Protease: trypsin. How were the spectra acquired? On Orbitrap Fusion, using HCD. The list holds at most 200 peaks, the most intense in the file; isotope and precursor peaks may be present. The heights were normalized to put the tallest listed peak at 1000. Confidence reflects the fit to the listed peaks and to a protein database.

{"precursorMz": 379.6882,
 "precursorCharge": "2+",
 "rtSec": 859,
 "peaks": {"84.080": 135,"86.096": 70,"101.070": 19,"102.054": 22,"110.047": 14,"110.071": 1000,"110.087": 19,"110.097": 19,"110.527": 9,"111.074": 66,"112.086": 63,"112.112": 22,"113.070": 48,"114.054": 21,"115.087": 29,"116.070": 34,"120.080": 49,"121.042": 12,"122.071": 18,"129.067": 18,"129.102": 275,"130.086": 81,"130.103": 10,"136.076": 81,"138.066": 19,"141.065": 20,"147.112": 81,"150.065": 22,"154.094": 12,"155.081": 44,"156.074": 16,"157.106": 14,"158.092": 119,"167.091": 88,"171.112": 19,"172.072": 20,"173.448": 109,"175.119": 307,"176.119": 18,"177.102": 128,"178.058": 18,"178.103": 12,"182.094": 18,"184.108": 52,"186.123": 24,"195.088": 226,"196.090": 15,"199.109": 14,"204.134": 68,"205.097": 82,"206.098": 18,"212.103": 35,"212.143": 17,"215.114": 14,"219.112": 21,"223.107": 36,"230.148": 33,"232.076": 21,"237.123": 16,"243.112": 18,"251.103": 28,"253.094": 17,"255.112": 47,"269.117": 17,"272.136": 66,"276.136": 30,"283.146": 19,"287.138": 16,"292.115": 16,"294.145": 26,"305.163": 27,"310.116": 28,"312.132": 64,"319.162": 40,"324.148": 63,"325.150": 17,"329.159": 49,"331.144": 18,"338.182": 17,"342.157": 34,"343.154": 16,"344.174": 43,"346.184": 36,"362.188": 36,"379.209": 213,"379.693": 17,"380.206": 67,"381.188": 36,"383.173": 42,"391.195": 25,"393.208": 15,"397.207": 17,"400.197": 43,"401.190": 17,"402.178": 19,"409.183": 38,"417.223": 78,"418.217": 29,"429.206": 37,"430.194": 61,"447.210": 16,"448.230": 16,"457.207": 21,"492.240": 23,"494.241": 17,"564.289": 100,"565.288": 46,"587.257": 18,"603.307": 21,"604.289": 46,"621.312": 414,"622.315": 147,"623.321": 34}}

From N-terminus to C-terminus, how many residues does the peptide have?
Residue count: 7.

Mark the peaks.
  175.12 y1 +R
  346.18 y3 +GN
  417.22 y4 +A
  564.29 y5 +F
  621.31 y6 +G
  195.09 b2 +HG
  342.16 b3 +F
  158.09 y1-17
  272.14 y2-17
  329.16 y3-17
  400.20 y4-17
  604.29 y6-17
  324.15 b3-18
  167.09 a2
  101.07 int AG-28
  129.07 int AG
  172.07 int GN
  177.10 int GF-28
  205.10 int GF
  219.11 int FA
  276.14 int GFA
  110.07 immonium H
  112.09 immonium R-17
  120.08 immonium F
  196.09 b2 M+1
  206.10 int GF M+1
  325.15 b3-18 M+1
  565.29 y5 M+1
  622.32 y6 M+1
  623.32 y6 M+2

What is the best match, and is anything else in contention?
  HGFAGNR - 98%

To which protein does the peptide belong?
Large ribosomal subunit protein uL3 (rplC, D5RFC9), residues 124 to 130.

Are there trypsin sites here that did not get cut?
No missed cleavages.